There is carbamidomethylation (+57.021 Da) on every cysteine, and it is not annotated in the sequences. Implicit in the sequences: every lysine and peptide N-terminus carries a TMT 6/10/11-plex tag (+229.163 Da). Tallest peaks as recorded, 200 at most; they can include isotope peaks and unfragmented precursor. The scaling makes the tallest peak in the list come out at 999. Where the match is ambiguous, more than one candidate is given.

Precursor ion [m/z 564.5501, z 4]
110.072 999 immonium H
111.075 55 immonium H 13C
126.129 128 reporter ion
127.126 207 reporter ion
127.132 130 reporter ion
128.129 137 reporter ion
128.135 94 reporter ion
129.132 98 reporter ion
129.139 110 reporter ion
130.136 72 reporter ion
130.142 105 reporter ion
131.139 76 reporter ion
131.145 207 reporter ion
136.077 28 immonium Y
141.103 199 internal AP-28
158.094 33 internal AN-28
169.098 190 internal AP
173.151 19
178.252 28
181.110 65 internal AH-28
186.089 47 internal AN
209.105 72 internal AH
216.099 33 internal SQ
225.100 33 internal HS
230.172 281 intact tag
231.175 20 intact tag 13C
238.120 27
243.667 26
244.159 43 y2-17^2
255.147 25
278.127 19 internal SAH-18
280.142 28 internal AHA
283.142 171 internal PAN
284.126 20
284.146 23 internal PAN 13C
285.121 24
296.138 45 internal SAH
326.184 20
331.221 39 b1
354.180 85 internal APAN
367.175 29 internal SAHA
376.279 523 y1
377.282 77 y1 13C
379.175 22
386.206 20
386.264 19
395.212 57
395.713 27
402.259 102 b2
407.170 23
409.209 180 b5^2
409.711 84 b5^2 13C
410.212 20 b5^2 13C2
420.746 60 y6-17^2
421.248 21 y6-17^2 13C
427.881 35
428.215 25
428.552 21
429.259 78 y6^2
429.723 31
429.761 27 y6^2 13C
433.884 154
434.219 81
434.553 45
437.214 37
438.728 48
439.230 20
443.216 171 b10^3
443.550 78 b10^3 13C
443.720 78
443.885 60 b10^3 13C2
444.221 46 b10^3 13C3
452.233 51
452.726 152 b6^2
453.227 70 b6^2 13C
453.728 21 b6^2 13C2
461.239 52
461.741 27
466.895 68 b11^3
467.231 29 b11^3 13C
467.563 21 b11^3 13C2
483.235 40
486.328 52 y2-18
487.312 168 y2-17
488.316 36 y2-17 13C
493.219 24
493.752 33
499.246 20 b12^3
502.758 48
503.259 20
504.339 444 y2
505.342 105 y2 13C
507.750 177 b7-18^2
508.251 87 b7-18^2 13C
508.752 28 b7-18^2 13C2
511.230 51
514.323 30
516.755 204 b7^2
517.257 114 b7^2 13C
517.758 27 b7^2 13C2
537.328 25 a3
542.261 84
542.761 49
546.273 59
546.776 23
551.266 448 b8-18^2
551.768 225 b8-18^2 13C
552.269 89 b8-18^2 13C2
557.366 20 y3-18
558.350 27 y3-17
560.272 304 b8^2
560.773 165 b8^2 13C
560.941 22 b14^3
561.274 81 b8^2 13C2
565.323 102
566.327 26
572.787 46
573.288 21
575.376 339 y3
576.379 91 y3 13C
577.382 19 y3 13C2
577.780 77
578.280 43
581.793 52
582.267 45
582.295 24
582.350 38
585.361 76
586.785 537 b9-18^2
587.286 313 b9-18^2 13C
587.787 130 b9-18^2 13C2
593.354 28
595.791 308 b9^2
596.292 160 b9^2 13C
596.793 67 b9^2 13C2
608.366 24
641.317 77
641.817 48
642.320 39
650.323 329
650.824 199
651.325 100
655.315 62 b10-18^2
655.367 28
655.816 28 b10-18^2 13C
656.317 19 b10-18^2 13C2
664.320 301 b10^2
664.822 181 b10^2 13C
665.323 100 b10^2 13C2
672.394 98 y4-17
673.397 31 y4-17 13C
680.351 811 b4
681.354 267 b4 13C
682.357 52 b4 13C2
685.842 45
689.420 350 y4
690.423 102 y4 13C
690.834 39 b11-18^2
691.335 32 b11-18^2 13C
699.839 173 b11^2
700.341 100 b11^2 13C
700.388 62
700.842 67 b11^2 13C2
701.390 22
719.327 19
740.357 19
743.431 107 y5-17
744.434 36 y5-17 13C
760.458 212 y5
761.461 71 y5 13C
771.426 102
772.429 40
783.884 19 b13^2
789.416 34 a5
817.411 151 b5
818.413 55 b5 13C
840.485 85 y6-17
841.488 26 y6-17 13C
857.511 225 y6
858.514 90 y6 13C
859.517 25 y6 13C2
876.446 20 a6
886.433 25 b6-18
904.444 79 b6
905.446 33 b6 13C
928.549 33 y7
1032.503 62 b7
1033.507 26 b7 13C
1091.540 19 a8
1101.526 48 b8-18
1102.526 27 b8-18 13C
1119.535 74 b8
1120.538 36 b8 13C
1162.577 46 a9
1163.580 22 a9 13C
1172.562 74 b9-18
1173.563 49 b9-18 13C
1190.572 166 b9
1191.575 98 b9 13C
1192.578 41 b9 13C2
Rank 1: TAYDHSQSAHAPANAQK
Chance of being right: 99%
Other candidates: n/a
PTMs: only the fixed ones | Precursor error: +9.6 ppm | Bond coverage: 15 of 16 | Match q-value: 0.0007 | Measured neutral mass: 2254.171 Da | Residues the ladder does not order: Y3-D4

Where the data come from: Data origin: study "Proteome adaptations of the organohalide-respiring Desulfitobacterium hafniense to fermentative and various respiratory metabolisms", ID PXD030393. The sample was prepared from Desulfitobacterium hafniense DCB-2. The sample: strain: DCB-2; material: cells; extract: OFF-Gel peptide fraction; fraction: 10. Protease used: trypsin. Peptides were fragmented with HCD and the spectra were recorded on Orbitrap Fusion Lumos.